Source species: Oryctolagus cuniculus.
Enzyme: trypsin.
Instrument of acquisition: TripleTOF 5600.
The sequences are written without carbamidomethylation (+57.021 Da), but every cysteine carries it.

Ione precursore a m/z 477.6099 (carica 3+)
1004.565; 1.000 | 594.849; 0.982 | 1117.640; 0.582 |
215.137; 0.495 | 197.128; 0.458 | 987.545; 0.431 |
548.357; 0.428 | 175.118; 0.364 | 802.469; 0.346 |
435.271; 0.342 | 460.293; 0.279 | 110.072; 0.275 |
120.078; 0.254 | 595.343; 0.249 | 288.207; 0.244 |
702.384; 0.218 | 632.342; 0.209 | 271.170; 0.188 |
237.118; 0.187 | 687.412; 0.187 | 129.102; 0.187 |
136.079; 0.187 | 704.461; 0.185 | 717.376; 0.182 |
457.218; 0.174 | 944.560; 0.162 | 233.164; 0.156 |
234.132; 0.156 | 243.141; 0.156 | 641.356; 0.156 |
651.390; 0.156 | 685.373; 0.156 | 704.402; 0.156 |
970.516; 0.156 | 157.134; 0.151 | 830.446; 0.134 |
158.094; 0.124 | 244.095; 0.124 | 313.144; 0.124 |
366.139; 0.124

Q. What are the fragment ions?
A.
120.08  immonium F
158.09  y1-NH3+
175.12  y1+
215.14  a2+
244.10  internal-QD
288.21  y2+
435.27  y3+
457.22  internal-GQDR
548.36  y4+
594.85  y10++
651.39  y11++
704.46  y5+
802.47  y6-NH3+
987.55  y8-NH3+
1004.57  y8+
1117.64  y9+

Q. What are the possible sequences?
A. ELALGQDRIFIR [0.99]

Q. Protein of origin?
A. D-dopachrome decarboxylase (LOC100359341, G1U2E9), residues 78 to 89.

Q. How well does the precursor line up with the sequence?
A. Referenced to the computed m/z of 477.6087, the error is +2.6 ppm.

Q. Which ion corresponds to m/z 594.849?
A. Ion: y10++. m/z: 594.849. Corresponds to the last 10 residues (ALGQDRIFIR), charge 2+.